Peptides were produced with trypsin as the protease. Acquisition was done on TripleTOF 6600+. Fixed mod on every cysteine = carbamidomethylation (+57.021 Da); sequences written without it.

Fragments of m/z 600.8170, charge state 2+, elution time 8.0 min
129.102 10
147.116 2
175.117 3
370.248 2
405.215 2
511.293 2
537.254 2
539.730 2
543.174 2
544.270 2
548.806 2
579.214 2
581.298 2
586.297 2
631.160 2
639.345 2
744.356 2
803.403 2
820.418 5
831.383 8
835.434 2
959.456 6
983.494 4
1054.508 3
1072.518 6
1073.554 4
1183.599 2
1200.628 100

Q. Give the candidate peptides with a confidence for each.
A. KLQSAEYYAK
Confidence: firm, 99%

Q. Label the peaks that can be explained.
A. 129.102 is y1-H2O, 370.248 is b3, 511.293 is b5-NH3, 544.270 is y4, 639.345 is b6-H2O, 744.356 is y6, 803.403 is b7-NH3, 820.418 is b7, 831.383 is y7, 959.456 is y8, 983.494 is b8, 1054.508 is b9, 1072.518 is y9, 1200.628 is prec

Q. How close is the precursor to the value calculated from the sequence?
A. +0.7 ppm, based on a calculated m/z of 600.8166.

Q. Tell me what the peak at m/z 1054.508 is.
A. The peak at m/z 1054.508 is assigned to b9, which represents the first 9 residues (KLQSAEYYA), charge 1+.